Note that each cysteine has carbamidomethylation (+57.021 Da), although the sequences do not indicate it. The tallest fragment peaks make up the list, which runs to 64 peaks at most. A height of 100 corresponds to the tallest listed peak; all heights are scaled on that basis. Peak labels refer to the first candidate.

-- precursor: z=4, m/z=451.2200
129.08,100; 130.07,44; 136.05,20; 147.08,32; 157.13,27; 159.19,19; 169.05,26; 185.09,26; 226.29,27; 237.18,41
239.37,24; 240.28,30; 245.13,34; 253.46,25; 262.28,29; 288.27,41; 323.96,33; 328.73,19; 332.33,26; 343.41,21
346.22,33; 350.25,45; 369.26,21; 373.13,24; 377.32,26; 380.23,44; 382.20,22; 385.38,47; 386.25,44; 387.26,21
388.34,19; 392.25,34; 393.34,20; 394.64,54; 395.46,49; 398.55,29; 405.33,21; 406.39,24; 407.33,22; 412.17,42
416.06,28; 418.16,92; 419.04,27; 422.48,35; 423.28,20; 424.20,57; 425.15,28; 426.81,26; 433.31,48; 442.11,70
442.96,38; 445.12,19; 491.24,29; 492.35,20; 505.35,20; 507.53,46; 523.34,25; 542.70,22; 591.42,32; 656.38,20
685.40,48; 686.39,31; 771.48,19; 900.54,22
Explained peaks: 147.08 y1, 392.25 y4, 491.24 y5, 685.40 y7, 343.41 y7++, 900.54 y9, 507.53 y10++, 542.70 y11++, 591.42 y12++, 656.38 b12++, 129.08 y1-H2O, 523.34 b5-H3PO4, 262.28 b5-H3PO4++, 346.22 b7-H3PO4++, 426.81 precursor-H3PO4++++
Peptide: KTHSS(+79.97)PALSQGHVTGSK
Chance of being right: 0.65
Other candidates: KTHS(+79.97)SPALSQGHVTGSK, 0.25; KT(+79.97)HSSPALSQGHVTGSK, 0.10
Protein match: PH and SEC7 domain-containing protein 2 (PSD2, Q9BQI7)

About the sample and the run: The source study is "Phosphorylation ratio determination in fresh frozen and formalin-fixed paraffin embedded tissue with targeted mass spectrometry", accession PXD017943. The sample material stems from Homo sapiens. The sample: material: fresh frozen brain tissue; clinical group: normal brain. Instrument = Orbitrap Fusion Lumos. Expect fragment mass errors of up to 0.5 m/z.